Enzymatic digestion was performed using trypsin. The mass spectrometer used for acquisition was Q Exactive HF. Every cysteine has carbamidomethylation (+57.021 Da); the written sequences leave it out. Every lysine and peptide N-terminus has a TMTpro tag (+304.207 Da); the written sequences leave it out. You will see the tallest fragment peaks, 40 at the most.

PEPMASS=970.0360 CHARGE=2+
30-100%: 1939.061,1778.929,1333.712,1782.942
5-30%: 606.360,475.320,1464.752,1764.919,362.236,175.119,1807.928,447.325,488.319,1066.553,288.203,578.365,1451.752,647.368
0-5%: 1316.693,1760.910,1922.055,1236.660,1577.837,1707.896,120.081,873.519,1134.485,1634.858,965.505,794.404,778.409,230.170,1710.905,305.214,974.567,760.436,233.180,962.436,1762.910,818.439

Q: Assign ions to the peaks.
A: 175.119 (y1), 488.319 (y4), 818.439 (y7), 965.505 (y8), 1066.553 (y9), 1236.660 (y11), 1333.712 (y12), 1464.752 (y13), 1577.837 (y14), 362.236 (b1), 475.320 (b2), 606.360 (b3), 760.436 (b5), 873.519 (b6), 974.567 (b7), 1451.752 (b11), 1316.693 (y12-NH3), 447.325 (a2), 578.365 (a3), 1939.061 (precursor), 120.081 (imm. F), 305.214 (cleaved tag)

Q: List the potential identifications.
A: GLMPGLTFSNELISR, probability 99%
Probably co-isolated: NVEM[Oxidation]VEGNQGQMCINMEWGAFGDNGCLDDIR, charge 4, m/z 970.68; its peaks: 288.203 (y2), 647.368 (b3), 794.404 (b4), 962.436 (y8), 1134.485 (y10)